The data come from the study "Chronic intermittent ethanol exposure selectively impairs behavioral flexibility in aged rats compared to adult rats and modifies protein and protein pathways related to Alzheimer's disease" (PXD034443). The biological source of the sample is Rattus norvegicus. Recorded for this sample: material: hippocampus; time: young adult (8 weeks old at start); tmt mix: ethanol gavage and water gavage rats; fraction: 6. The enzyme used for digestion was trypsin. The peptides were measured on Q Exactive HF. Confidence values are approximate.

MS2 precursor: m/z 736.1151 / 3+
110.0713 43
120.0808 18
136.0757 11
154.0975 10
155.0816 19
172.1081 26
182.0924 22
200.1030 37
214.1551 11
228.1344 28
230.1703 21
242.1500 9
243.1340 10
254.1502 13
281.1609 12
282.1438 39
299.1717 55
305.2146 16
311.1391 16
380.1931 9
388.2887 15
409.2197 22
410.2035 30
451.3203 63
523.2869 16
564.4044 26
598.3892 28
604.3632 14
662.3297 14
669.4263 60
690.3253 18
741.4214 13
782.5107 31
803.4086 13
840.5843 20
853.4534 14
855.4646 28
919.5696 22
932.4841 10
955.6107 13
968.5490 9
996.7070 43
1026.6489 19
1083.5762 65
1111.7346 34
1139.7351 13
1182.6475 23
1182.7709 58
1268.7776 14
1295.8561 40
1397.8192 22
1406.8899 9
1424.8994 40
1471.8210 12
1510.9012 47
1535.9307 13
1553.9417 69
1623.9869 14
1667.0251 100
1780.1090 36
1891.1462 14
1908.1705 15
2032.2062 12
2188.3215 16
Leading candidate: QAVQILEELADK[TMTpro]LK[TMTpro] [confident]
PTMs: a TMTpro tag on K12 and a TMTpro tag on K14
Precursor mass error: +0.2 ppm
Share of listed intensity explained: 55%
Protein's organism: Rattus norvegicus
Measured neutral mass: 2205.323 Da
Residues the ladder does not order: Q1-A2
Explained peaks: 172.1081 = a2, 182.0924 = b2-18, 200.1030 = b2, 214.1551 = internal QI-28, 228.1344 = internal VQ, 242.1500 = internal QI, 243.1340 = internal LE, 281.1609 = b3-18, 282.1438 = b3-17, 299.1717 = b3, 305.2146 = tag ion, 409.2197 = b4-18, 410.2035 = b4-17, 451.3203 = y1, 523.2869 = b5-17, 564.4044 = y2, 996.7070 = y3, 1111.7346 = y4, 1182.7709 = y5, 1295.8561 = y6, 1406.8899 = y7-18, 1424.8994 = y7, 1535.9307 = y8-18, 1553.9417 = y8, 1667.0251 = y9, 1780.1090 = y10, 1891.1462 = y11-17, 1908.1705 = y11